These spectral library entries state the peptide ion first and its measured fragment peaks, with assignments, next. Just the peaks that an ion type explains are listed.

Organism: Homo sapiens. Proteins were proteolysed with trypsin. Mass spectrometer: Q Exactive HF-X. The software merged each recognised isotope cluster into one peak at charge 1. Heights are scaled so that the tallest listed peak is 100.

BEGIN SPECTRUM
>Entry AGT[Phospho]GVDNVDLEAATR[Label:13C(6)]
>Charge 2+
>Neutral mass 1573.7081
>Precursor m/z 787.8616
201.123 [4] internal DL-CO
212.103 [7] b3-H3PO4
215.139 [7] internal LE-CO
229.118 [7] internal DL
243.134 [3] internal LE
269.126 [16] b4-H3PO4
282.187 [6] y2
310.081 [5] b3
353.224 [10] y3
367.101 [4] b4
368.194 [24] b5-H3PO4
424.263 [17] y4
483.218 [5] b6-H3PO4
553.307 [15] y5
597.267 [4] b7-H3PO4
666.396 [22] y6
696.330 [13] b8-H3PO4
703.358 [3] y14-H3PO4++
781.418 [65] y7
880.484 [24] y8
994.526 [35] y9
1092.540 [4] y10-NH3
1109.557 [100] y10
1208.618 [10] y11
1265.643 [19] y12
1348.687 [17] y13-H3PO4
END SPECTRUM
Assignment confidence: very high, 99%

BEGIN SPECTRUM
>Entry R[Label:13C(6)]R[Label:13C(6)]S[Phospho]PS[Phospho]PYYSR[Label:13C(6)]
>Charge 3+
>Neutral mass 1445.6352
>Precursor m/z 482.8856
246.166 [8] b4-H3PO4++
246.629 [16] b3++
268.169 [5] y2
346.181 [8] y5++
394.271 [13] b3-H3PO4
414.214 [10] y3-NH3
431.234 [13] y3
576.295 [10] y4-H2O
594.299 [14] y4
658.322 [100] b5-H3PO4
691.351 [95] y5
760.374 [5] y6-H3PO4
857.426 [17] y7-H3PO4
END SPECTRUM
Assignment confidence: very high, 99%

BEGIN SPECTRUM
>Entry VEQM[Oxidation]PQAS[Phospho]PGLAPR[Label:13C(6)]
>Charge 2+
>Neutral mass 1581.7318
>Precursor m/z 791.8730
201.124 [6] a2
226.120 [4] internal PQ
229.119 [7] b2
258.110 [3] internal EQ
276.102 [9] internal QM[Oxidation]
278.193 [21] y2
349.230 [19] y3
357.178 [31] b3
440.217 [3] b4-CH4SO
486.200 [4] b4-H2O
504.215 [13] b4
564.805 [2] y11-H3PO4++
613.792 [2] y11++
616.390 [42] y6
685.413 [9] y7-H3PO4
756.449 [16] y8-H3PO4
783.384 [3] y7
854.425 [3] y8
981.562 [100] y10-H3PO4
1079.538 [54] y10
1128.593 [5] y11-H3PO4
END SPECTRUM
Assignment confidence: very high, 99%

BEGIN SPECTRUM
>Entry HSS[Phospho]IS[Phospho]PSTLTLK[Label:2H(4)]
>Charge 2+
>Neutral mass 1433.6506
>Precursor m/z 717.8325
207.089 [36] b2-H2O
225.099 [100] b2
246.213 [6] y2-H2O
264.223 [35] y2
294.121 [25] b3-H3PO4
365.271 [39] y3
392.098 [7] b3
407.206 [40] b4-H3PO4
478.355 [17] y4
574.204 [68] b5-H3PO4
579.401 [9] y5
745.482 [8] y7-H2O
763.491 [100] y7
832.512 [32] y8-H3PO4
912.479 [8] y8-H2O
930.495 [15] y8
939.300 [12] b8-H2O
945.606 [21] y9-H3PO4
1043.570 [9] y9
1073.483 [9] b10-H3PO4
1112.600 [36] y10-H3PO4
1153.441 [15] b10-H2O
1199.626 [10] y11-H3PO4
END SPECTRUM
Assignment confidence: high, 90%
Runners-up: HS[Phospho]SIS[Phospho]PSTLTLK[Label:2H(4)] [very low, 5%]